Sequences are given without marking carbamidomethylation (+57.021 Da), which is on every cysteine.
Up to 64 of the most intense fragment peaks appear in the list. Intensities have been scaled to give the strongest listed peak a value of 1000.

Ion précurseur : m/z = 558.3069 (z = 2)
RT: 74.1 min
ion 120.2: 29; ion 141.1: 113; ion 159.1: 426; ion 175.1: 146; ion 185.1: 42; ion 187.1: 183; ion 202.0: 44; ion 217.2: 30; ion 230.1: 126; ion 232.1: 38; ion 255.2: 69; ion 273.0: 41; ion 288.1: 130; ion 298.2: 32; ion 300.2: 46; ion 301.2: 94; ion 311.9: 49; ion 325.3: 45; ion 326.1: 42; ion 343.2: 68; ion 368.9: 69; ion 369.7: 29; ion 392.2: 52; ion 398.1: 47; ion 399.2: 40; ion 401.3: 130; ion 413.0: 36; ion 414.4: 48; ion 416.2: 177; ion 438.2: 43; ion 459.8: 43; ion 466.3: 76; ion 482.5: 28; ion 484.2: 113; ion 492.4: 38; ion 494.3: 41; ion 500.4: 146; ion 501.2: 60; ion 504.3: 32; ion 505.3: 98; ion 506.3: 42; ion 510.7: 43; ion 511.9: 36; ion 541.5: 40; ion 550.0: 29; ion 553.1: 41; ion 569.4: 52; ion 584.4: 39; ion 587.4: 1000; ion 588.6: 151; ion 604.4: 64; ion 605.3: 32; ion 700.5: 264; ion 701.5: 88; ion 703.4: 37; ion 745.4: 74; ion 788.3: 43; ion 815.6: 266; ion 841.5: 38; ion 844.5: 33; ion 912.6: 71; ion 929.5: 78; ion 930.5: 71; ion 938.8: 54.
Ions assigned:
  175.1 y(1) +R
  288.1 y(2) +L
  401.3 y(3) +L
  500.4 y(4) +V
  587.4 y(5) +S
  700.5 y(6) +L
  815.6 y(7) +D
  929.5 y(8) +N
  187.1 b(2) +DA
  301.2 b(3) +N
  416.2 b(4) +D
  569.4 y(5)-H2O
  912.6 y(8)-NH3
  398.1 b(4)-H2O
  159.1 a(2)
  273.0 a(3)
  501.2 y(4)+i
  588.6 y(5)+i
  701.5 y(6)+i
Peptide: DANDLSVLLR, confident
Chemical formula: C47H82N14O17
Matched intensity: 61%
Backbone bonds with an ion: 8 of 9
Residues whose order the peaks leave open: D1-A2

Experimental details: Sample source (organism): Methylorubrum extorquens PA1. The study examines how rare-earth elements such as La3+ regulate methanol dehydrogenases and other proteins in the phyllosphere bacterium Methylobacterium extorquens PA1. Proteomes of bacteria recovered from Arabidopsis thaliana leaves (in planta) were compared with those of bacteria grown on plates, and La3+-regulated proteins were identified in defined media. Recorded for this sample: strain: PA1; material: bacterial cells. The digestion used trypsin. Fragmentation: HCD; instrument: Orbitrap Fusion. The fragment scans are low resolution (about ±0.5 m/z).